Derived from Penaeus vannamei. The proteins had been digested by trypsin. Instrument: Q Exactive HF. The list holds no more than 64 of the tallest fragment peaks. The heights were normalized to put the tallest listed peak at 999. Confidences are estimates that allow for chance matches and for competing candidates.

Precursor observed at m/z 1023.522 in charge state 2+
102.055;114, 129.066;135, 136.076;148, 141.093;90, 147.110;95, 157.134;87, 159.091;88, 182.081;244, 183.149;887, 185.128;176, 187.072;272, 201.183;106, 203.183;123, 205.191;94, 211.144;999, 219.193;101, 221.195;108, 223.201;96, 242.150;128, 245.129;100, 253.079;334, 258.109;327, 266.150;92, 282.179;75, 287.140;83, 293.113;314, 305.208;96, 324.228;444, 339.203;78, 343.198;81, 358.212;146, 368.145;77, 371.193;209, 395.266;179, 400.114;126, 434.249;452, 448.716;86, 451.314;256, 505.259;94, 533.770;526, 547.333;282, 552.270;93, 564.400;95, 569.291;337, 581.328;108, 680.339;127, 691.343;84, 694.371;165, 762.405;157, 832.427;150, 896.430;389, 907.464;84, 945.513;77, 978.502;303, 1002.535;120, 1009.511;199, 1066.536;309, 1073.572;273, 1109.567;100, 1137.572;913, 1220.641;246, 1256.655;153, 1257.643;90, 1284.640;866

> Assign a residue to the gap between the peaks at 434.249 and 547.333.
Taking the difference yields 113.084, in agreement with leucine or isoleucine (L/I), residue mass 113.084.

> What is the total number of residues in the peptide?
The peptide has 16 residues.

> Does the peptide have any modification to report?
Yes, it bears an iTRAQ 8-plex tag on the N-terminus and oxidation on M3.

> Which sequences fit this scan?
(itraq8)-EIM(ox)SDLGAFPIIAGEY, 99%

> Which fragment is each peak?
1137.572 [b8]; 1284.640 [b9]; 434.249 [b1]; 324.228 [int. PII]; 896.430 [b5]; 258.109 [int. AGE]; 293.113 [y2-H2O]; 1066.536 [b7]; 547.333 [b2]; 1073.572 [b8-CH4SO]; 1220.641 [b9-CH4SO]; 182.081 [y1]; 371.193 [int. IAGE]; 1009.511 [b6]; 395.266 [int. PIIA]; 694.371 [b3]; 762.405 [y7]; 832.427 [b5-CH4SO]; 136.076 [Y immonium]; 358.212 [int. FPI]; 242.150 [int. LGA]; 1002.535 [b7-CH4SO]; 102.055 [E immonium]; 581.328 [int. PIIAGE]; 552.270 [y5]; 945.513 [b6-CH4SO]; 368.145 [y3]

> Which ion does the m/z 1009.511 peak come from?
The ion b6 accounts for m/z 1009.511: the first 6 residues (EIMSDL), charge 1+.

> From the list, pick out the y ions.
y1, y3, y5 and y7.

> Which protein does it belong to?
Cathepsin D-like protein (C7M84_021052, A0A423SAG9), residues 308 to 323.

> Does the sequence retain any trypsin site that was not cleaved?
No site was missed.